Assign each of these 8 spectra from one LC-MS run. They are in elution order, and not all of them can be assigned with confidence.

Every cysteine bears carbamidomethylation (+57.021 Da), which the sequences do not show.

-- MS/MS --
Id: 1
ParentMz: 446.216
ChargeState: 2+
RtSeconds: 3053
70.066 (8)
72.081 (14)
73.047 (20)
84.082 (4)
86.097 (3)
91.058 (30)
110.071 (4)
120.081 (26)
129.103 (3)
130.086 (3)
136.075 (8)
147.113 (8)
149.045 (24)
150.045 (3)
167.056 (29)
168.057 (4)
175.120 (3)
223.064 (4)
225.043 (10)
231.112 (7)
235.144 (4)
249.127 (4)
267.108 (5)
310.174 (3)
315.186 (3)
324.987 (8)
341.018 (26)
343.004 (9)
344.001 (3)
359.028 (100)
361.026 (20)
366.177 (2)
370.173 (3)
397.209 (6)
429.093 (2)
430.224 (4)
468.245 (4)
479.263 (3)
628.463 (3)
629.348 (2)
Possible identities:
1) EFFASYK [very likely, 90%]
Chemical formula: C44H58N8O12 | Protein: Amino acid ABC transporter, ATP-binding protein (SP_1460, A0A0H2UQM8) | Protein positions: 237-243 | Organism: Streptococcus pneumoniae
Labelled peaks:
120.08  Imm-F
147.11  y1
136.08  Imm-Y
397.21  y3
468.25  y4
249.13  a2
84.08  Imm-K-NH3
129.10  y1-H2O
130.09  y1-NH3
310.17  y2

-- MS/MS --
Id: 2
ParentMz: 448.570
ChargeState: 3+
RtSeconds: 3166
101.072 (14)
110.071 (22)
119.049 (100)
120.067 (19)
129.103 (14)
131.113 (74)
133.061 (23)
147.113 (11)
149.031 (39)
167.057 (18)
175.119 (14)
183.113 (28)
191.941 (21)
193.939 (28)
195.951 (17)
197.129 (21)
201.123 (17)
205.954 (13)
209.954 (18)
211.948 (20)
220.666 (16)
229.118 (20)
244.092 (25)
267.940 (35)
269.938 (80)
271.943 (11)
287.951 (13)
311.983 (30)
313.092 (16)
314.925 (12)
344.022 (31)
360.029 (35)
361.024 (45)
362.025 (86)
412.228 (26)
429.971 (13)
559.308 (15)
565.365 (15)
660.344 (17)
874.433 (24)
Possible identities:
1) LDQIDVTFHQK [very likely, 90%]
Chemical formula: C60H94N16O19 | Protein: Methionine import ATP-binding protein MetN (metN, Q97T09) | Protein positions: 8-18 | Organism: Streptococcus pneumoniae
Labelled peaks:
412.23  y3
874.43  y7
110.07  Imm-H
229.12  b2
660.34  y5
201.12  a2
559.31  y4
101.07  Imm-Q
129.10  y1-H2O
147.11  y1

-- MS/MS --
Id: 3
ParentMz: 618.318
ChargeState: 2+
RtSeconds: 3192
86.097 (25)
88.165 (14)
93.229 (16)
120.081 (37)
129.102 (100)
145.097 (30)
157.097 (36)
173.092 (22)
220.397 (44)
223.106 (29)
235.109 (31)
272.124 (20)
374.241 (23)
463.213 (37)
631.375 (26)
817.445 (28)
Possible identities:
1) GVDFGEGSIVQK [very likely, 90%]
Chemical formula: C54H86N14O19 | Protein: Energy-coupling factor transporter transmembrane protein EcfT (ecfT, A0A0H2USC1) | Protein positions: 185-196 | Organism: Streptococcus pneumoniae
Labelled peaks:
129.10  a2
120.08  Imm-F
157.10  b2
817.45  y8
631.38  y6
86.10  Imm-L/I
374.24  y3
272.12  b3

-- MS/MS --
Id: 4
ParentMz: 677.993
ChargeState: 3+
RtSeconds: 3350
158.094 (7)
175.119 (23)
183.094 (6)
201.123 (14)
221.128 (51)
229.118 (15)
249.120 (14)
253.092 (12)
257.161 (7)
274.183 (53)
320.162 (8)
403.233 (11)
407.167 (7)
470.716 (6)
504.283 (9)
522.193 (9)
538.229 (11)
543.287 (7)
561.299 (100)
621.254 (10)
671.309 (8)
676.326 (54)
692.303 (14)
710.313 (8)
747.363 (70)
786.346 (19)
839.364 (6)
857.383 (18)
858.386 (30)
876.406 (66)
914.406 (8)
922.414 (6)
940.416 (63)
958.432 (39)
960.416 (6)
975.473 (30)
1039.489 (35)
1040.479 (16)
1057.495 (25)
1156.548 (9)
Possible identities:
1) TFAVDHDATVVEADGTEVR [near certain, 99%]
Chemical formula: C86H134N24O33 | Protein: Putative zinc metalloprotease SP_0263 (SP_0263, Q97SR2) | Protein positions: 134-152 | Organism: Streptococcus pneumoniae
Labelled peaks:
561.30  y5
747.36  y7
876.41  y8
940.42  b9-H2O
676.33  y6
274.18  y2
221.13  a2
958.43  b9
1039.49  b10-H2O
975.47  y9
858.39  y8-H2O
1057.50  b10
175.12  y1
786.35  b7
857.38  b8
229.12  int. VE
201.12  int. TV
249.12  b2
253.09  int. DH
403.23  y3
1156.55  b11
504.28  y4
320.16  b3
671.31  b6
158.09  y1-NH3
257.16  y2-NH3
543.29  y5-H2O
470.72  b9-H2O++
839.36  b8-H2O

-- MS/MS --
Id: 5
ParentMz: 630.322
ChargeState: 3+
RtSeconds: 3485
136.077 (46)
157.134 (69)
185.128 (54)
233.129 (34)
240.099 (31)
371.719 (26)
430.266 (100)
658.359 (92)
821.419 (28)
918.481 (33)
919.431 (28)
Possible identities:
1) ALEQVSQQSPYPMPSVK [very likely, 90%]
Chemical formula: C83H133N21O27S | Protein: Penicillin-binding protein 2x (pbpX, P14677) | Protein positions: 626-642 | Organism: Streptococcus pneumoniae
Labelled peaks:
430.27  y4
658.36  y6
157.13  a2
185.13  b2
136.08  Imm-Y
918.48  y8
821.42  y7

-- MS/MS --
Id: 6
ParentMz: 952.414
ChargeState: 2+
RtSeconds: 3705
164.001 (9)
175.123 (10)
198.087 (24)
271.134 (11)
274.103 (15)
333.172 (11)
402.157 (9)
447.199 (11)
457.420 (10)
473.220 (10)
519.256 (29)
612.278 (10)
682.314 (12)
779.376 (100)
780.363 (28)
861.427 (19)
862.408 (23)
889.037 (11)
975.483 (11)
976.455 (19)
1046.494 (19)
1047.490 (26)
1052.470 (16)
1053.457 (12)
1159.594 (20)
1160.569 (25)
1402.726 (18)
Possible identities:
1) ASGMNVEYASDPYWGEK [very likely, 90%]
Chemical formula: C84H118N20O29S | Protein: Putative endo-beta-N-acetylglucosaminidase (lytB, P59205) | Protein positions: 626-642 | Organism: Streptococcus pneumoniae
Labelled peaks:
779.38  y6
519.26  y4
198.09  b3-H2O
1052.47  y9
274.10  int. ASD
682.31  y5
333.17  y3

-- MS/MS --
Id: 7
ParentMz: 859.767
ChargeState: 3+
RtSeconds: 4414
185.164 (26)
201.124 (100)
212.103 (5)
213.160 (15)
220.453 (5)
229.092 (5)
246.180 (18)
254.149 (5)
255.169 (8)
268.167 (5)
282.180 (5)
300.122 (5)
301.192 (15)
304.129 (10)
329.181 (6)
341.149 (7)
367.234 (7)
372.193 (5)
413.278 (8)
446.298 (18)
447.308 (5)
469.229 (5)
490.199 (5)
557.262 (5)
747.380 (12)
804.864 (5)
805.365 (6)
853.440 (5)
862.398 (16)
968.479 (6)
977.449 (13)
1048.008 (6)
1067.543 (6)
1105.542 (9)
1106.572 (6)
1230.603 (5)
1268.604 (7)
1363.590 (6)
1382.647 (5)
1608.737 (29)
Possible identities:
1) TVVIATGVNNPENYKDDWDSIVK [very likely, 90%]
Chemical formula: C114H177N29O39 | Protein: Acyltransferase 3 domain-containing protein (SP_2057, A0A0H2URY7) | Protein positions: 483-505 | Organism: Streptococcus pneumoniae
Labelled peaks:
201.12  b2
1608.74  y13
185.16  int. VI-CO
246.18  y2
446.30  y4
213.16  int. VI
977.45  y8
1105.54  y9
413.28  b4
1268.60  y10
329.18  int. ATGV
212.10  int. NP
282.18  b3-H2O
229.09  int. NN
1382.65  y11

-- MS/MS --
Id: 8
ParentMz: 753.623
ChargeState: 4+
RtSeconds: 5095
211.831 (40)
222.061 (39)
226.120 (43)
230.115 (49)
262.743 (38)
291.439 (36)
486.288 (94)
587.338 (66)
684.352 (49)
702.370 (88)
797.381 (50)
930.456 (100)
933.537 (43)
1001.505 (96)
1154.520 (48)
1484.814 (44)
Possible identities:
1) NKPEEQAQEVADKAEETIADLDTPIEK [toss-up, 60%]
Labelled peaks:
1001.51  y9
486.29  y4
702.37  y6
587.34  y5
797.38  b7
684.35  y6-H2O
226.12  b2-NH3

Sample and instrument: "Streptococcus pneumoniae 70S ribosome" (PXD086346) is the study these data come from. Species sampled: Streptococcus pneumoniae TIGR4. The study checks for ribosomal protein bL27 and its N-terminal processing in purified 70S ribosomes of Streptococcus pneumoniae. Ribosomes from wild-type TIGR4 are compared with those from a TIGR4 mutant lacking the Prp protease, one run each. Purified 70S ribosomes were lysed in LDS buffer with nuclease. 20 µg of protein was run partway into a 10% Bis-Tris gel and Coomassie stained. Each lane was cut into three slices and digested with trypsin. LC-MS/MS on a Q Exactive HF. Conditions of this sample: strain: TIGR4; material: purified 70S ribosome; genotype: wild type; extract: in-gel trypsin digest, three gel slices. Digested with trypsin. Instrument of acquisition: Q Exactive HF.